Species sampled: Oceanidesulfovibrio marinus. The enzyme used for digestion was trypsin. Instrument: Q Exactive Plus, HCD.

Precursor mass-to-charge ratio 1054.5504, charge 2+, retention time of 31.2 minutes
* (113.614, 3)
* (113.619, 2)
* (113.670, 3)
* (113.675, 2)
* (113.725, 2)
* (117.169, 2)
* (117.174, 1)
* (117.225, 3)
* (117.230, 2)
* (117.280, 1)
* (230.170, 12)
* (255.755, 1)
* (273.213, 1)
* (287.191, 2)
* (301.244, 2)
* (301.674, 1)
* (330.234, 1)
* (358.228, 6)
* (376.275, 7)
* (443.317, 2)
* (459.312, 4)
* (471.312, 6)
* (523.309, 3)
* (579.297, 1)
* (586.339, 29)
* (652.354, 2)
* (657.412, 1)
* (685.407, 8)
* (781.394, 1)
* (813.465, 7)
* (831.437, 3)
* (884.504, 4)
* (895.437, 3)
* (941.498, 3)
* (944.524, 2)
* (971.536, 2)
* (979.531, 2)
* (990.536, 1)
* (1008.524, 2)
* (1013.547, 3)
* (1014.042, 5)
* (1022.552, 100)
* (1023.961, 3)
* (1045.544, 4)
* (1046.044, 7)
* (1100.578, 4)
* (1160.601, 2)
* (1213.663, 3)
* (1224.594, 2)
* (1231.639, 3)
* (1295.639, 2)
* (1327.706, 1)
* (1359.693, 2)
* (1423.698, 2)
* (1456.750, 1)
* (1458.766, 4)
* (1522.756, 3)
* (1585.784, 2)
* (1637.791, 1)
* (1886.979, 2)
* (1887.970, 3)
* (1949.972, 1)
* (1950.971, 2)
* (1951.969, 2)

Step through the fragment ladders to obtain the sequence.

The 2+ precursor at m/z 1054.5504 corresponds to a neutral mass of 2107.086 Da.

y series | from C-terminus | start H2O + H+ (19.018):
y1 376.275: +357.257 = K(+229.16)
y2 523.309: +147.034 = M(+15.99)
y3 652.354: +129.045 = E
y4 781.394: +129.040 = E
y5 895.437: +114.043 = N
y6 1008.524: +113.087 = L/I
y8 1224.594: +216.070 = a gap (could be D + T, or E + S, in either order)
y9 1295.639: +71.045 = A
y10 1423.698: +128.059 = Q
y11 1522.756: +99.058 = V
y12 1637.791: +115.035 = D
Last y ion to MH+: 470.30 = a gap (could be L/I + Q, after taking off the terminal +229.16, in either order)

For the b series, read from the N-terminus and start from a proton (1.007):
b1 287.191: +286.184 = G with the terminal +229.16
b2 358.228: +71.037 = A
b3 471.312: +113.084 = L/I
b4 586.339: +115.027 = D
b5 685.407: +99.068 = V
b6 813.465: +128.058 = Q
b7 884.504: +71.039 = A
b8 971.536: +87.032 = S
b9 1100.578: +129.042 = E
b10 1213.663: +113.085 = L/I
b11 1327.706: +114.043 = N
b12 1456.750: +129.044 = E
b13 1585.784: +129.034 = E
Step from the last b ion to MH+ less water: 504.30 = a gap (could be K(+229.16) + M(+15.99), in either order)

For the matched peptide, [TMT6plex]-GALDVQASEINEEM[Oxidation]K[TMT6plex], the calculated mass is 2107.087 Da. The steps do not tell L from I, so the letters chosen there are not shown by the ladders.

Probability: 0.99
Peak labels: parent-64^2+ = 1022.552; b4 = 586.339; tag ion = 230.170; b5 = 685.407; parent-17^2+ = 1046.044; b6 = 813.465; y1 = 376.275; b2 = 358.228; b3 = 471.312; y2-64 = 459.312; b7 = 884.504; b9 = 1100.578; y11-64 = 1458.766; parent-18^2+ = 1045.544; y5-64 = 831.437; y9-64 = 1231.639; y11 = 1522.756; y5 = 895.437; b10 = 1213.663; y2 = 523.309; y6-64 = 944.524; y3 = 652.354; b1 = 287.191; y9 = 1295.639; y6 = 1008.524; b13 = 1585.784; y8-64 = 1160.601; b8 = 971.536; y10-64 = 1359.693; y8 = 1224.594; y10 = 1423.698; a3 = 443.317; a2 = 330.234; b12 = 1456.750; y12 = 1637.791; a5 = 657.412; y4 = 781.394; b11 = 1327.706